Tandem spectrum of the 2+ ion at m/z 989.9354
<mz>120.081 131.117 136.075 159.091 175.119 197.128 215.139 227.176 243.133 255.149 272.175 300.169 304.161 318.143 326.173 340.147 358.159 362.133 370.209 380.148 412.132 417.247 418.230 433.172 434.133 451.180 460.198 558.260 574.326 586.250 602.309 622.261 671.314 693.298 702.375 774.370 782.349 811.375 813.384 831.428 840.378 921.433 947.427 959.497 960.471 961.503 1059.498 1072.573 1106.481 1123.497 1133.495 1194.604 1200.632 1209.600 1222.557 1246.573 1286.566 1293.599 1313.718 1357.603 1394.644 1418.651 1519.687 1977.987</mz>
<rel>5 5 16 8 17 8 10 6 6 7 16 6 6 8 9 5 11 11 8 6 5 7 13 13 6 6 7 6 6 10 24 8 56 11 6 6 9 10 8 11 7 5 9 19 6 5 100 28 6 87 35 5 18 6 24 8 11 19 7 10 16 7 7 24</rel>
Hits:
  EIDYTAYPWFAGNM(+15.99)ER (0.99)
Chemical formula: C90H123N21O28S | Monoisotopic mass: 1977.8567 Da | Mass error: -0.2 ppm | Intensity explained: 45% | Backbone bonds with an ion: 9 of 15 | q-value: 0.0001 | Order taken from the database: E1-I2, Y4-T5, P8-F10, G12-M14
Ions assigned: {"120.081": "immonium F", "136.075": "immonium Y", "159.091": "immonium W", "175.119": "y1+", "215.139": "a2+", "243.133": "b2+", "304.161": "y2+", "340.147": "b3-H2O+", "358.159": "b3+", "451.180": "int(DYTA)", "558.260": "y5-CH4SO+", "622.261": "b5+", "693.298": "b6+", "1059.498": "y9-CH4SO+", "1106.481": "y9-NH3+", "1123.497": "y9+", "1222.557": "y10-CH4SO+", "1286.566": "b10+", "1293.599": "y11-CH4SO+", "1357.603": "b11+", "1394.644": "y12-CH4SO+"}

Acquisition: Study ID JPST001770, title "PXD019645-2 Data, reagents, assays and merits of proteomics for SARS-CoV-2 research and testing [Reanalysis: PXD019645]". Enzyme: trypsin. Acquired on Orbitrap Fusion Lumos.